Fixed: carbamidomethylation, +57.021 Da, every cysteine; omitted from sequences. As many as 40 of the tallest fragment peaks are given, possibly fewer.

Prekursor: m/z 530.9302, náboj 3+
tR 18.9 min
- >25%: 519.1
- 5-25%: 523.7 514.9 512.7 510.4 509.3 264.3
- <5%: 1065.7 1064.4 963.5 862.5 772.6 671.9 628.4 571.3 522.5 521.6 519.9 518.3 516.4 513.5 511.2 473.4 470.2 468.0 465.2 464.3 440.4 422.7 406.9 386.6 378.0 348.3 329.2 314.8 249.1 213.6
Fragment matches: [(264.3, "y5^2"), (314.8, "y6^2"), (329.2, "y3"), (348.3, "b3"), (473.4, "b9-H2O^2"), (509.3, "y5-H2O"), (523.7, "b10-H2O^2"), (628.4, "y6"), (862.5, "b8"), (963.5, "b9"), (1064.4, "b10")]
Proposed peptide: TM[+15.9949]VKPDSSTTPTPGR
How sure: 99%
Could also be: none
Mods: oxidation on M2 | Chemical formula: C65H111N19O25S | Calculated mass: 1589.7719 Da | Matched intensity: 22% | Bonds covered: 5 of 14 | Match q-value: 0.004 | Organism: Arabidopsis thaliana | Neutral mass: 1589.769 Da | Residues whose order the peaks leave open: T1-V3, K4-S8, P11-T12, P13-R15

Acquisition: organism=Arabidopsis thaliana. Recorded for this sample: material: recombinant phototropin2 protein. Protease used: trypsin. The instrument in this experiment was LTQ Orbitrap; ions were fragmented by CID. Fragments were measured at unit resolution, so match them within 0.5 m/z.